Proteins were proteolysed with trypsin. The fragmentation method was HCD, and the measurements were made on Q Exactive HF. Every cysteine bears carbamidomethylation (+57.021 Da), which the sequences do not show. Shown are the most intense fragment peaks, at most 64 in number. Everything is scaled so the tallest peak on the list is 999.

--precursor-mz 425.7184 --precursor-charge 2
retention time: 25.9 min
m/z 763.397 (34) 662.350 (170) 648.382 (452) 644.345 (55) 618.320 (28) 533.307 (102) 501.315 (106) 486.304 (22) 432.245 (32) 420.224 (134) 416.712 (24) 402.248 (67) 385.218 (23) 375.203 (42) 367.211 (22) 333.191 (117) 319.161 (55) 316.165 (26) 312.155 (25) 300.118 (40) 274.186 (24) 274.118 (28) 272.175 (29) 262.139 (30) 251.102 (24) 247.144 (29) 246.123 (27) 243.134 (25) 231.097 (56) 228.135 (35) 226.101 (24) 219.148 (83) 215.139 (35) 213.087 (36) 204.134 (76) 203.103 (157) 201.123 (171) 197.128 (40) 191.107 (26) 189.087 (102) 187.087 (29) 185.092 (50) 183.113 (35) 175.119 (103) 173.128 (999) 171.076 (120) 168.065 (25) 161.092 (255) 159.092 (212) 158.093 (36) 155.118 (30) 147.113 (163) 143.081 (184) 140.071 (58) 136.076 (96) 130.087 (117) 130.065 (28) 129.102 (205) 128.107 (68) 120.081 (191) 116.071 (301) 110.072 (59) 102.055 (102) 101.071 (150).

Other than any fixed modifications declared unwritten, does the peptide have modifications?
No, none.

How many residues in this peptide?
7 residues in total.

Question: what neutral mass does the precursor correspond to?
The neutral mass is 849.422 Da, from (m/z − 1.00728) × 2.

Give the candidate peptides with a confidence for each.
STELSWK, probability 99%

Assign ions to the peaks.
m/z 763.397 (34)[y6] 662.350 (170)[y5] 648.382 (452)[?] 644.345 (55)[y5-H2O] 618.320 (28)[?] 533.307 (102)[y4] 501.315 (106)[?] 486.304 (22)[?] 432.245 (32)[?] 420.224 (134)[y3] 416.712 (24)[parent-H2O^2] 402.248 (67)[?] 385.218 (23)[?] 375.203 (42)[?] 367.211 (22)[?] 333.191 (117)[y2] 319.161 (55)[?] 316.165 (26)[y2-NH3] 312.155 (25)[?] 300.118 (40)[b3-H2O] 274.186 (24)[?] 274.118 (28)[?] 272.175 (29)[?] 262.139 (30)[?] 251.102 (24)[?] 247.144 (29)[?] 246.123 (27)[?] 243.134 (25)[?] 231.097 (56)[?] 228.135 (35)[?] 226.101 (24)[?] 219.148 (83)[?] 215.139 (35)[?] 213.087 (36)[?] 204.134 (76)[?] 203.103 (157)[?] 201.123 (171)[?] 197.128 (40)[?] 191.107 (26)[?] 189.087 (102)[b2] 187.087 (29)[?] 185.092 (50)[?] 183.113 (35)[?] 175.119 (103)[?] 173.128 (999)[?] 171.076 (120)[b2-H2O] 168.065 (25)[?] 161.092 (255)[a2] 159.092 (212)[imm. W] 158.093 (36)[?] 155.118 (30)[?] 147.113 (163)[y1] 143.081 (184)[?] 140.071 (58)[?] 136.076 (96)[?] 130.087 (117)[y1-NH3] 130.065 (28)[?] 129.102 (205)[y1-H2O] 128.107 (68)[?] 120.081 (191)[?] 116.071 (301)[?] 110.072 (59)[?] 102.055 (102)[imm. E] 101.071 (150)[?].

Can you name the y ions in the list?
y1, y2, y3, y4, y5 and y6.

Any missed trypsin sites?
There are none.

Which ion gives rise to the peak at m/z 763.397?
m/z 763.397 is assigned as y6, that is, the last 6 residues (TELSWK), charge 1+.